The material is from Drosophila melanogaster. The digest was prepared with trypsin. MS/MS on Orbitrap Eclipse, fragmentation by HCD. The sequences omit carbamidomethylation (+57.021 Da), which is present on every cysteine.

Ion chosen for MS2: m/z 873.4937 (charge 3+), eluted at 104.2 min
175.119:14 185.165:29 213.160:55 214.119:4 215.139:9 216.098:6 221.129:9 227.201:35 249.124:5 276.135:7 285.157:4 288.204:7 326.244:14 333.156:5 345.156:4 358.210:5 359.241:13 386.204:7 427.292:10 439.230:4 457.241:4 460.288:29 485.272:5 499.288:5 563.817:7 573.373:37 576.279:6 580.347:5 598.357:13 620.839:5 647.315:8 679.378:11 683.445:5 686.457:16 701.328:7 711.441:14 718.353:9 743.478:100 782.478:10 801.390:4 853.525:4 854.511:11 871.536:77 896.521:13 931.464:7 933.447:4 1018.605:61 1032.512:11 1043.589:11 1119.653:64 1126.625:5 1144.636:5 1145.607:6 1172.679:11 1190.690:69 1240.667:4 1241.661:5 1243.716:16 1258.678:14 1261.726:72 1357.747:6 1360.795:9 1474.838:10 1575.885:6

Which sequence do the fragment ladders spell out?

Precursor m/z 873.4937 at 3+ works out to 2617.459 Da neutral mass.

y series, reading in from the C-terminus, initial value water plus a proton (19.018):
y1 175.119: +156.101 = R
y2 288.204: +113.085 = L/I
y3 359.241: +71.037 = A
y4 460.288: +101.047 = T
y5 573.373: +113.085 = L/I
y6 686.457: +113.084 = L/I
y7 743.478: +57.021 = G
y8 871.536: +128.058 = Q
y9 1018.605: +147.069 = F
y10 1119.653: +101.048 = T
y11 1190.690: +71.037 = A
y12 1261.726: +71.036 = A
y13 1360.795: +99.069 = V
y14 1474.838: +114.043 = N
y15 1575.885: +101.047 = T
Taking the last y ion from MH+ leaves 1042.58 = residues not identified by this step

The b series is read from the N-terminus and starts from a proton (1.007):
b2 213.160: +212.153 = perhaps L/I + V (order unknown)
b3 326.244: +113.084 = L/I
b4 427.292: +101.048 = T
b(n) 598.357: +171.065 = perhaps G + N (order unknown)
b(n) 711.441: +113.084 = L/I
b(n) 782.478: +71.037 = A
b(n) 896.521: +114.043 = N
b(n) 1043.589: +147.068 = F
b(n) 1144.636: +101.047 = T
b(n) 1258.678: +114.042 = N
b(n) 1357.747: +99.069 = V

Combined: <gap 212.153>LT<gap 171.065>LANFTNVAATFQGLLTALR. These steps give only the mass of each gap. Leu and Ile weigh the same, so both are written L.

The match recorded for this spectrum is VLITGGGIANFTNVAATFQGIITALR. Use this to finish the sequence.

Gap 212.153 -> VL (212.152)
Gap 171.065 -> GGG (171.064)
Total: 2617.459 Da calculated, 2617.459 Da from the precursor.

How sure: 99%
Assigned peaks: 175.119 is y1, 185.165 is a2, 213.160 is b2, 214.119 is int NV, 215.139 is int IT, 216.098 is int TN, 221.129 is int FT-CO, 249.124 is int FT, 276.135 is int FQ, 285.157 is int NVA, 288.204 is y2, 326.244 is b3, 333.156 is int ANF, 359.241 is y3, 386.204 is int TNVA, 427.292 is b4, 460.288 is y4, 573.373 is y5, 580.347 is b7-H2O, 598.357 is b7, 683.445 is a8, 686.457 is y6, 711.441 is b8, 743.478 is y7, 782.478 is b9, 853.525 is y8-H2O, 854.511 is y8-NH3, 871.536 is y8, 896.521 is b10, 1018.605 is y9, 1043.589 is b11, 1119.653 is y10, 1126.625 is b12-H2O, 1144.636 is b12, 1172.679 is y11-H2O, 1190.690 is y11, 1240.667 is b13-H2O, 1241.661 is b13-NH3, 1243.716 is y12-H2O, 1258.678 is b13, 1261.726 is y12, 1357.747 is b14, 1360.795 is y13, 1474.838 is y14, 1575.885 is y15